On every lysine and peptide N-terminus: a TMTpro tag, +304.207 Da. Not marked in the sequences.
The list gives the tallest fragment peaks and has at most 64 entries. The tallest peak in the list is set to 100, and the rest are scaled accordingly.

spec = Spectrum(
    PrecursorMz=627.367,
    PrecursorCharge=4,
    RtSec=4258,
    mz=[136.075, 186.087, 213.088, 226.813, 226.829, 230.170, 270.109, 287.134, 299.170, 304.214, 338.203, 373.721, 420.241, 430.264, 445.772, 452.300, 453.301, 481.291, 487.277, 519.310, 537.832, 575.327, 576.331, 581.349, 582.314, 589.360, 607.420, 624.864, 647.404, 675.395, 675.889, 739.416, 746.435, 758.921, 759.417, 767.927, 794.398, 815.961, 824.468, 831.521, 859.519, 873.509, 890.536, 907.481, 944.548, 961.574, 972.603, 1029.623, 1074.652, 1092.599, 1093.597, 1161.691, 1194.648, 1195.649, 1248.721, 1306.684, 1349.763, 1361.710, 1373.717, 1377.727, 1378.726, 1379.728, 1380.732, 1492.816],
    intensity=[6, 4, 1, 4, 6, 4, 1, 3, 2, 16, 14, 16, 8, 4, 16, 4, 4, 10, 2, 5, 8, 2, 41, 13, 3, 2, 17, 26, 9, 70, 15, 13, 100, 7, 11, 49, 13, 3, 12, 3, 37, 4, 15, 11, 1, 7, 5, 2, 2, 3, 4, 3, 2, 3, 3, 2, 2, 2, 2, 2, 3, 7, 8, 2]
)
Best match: DVGVAIIGQTSSLAPADKR (0.99)
Chemical formula: C97[13C]14H190N26[15N]4O34
Calculated monoisotopic mass: 2505.4412 Da
Bond coverage: 15 of 18
Precursor neutral mass: 2505.439 Da
Peak assignments:
746.435,b5
675.395,b4
767.927,y12++
576.331,b3
859.519,b6
624.864,y9++
607.420,y2
445.772,y5++
304.214,y2++
890.536,y5
739.416,y11++
581.349,y8++
824.468,y13++
759.417,y12-NH3++
481.291,y6++
647.404,a4
420.241,b1
537.832,y7++
758.921,y12-H2O++
961.574,y6
519.310,b2
972.603,b7
873.509,y5-NH3
186.087,GQ internal
1248.721,y9
287.134,GQT internal
815.961,y13-NH3++
1161.691,y8
831.521,a6
299.170,IGQ internal
1074.652,y7
1029.623,b8
1349.763,y10
944.548,y6-NH3

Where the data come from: Proteins were digested with trypsin. The spectra were recorded on Orbitrap Fusion Lumos.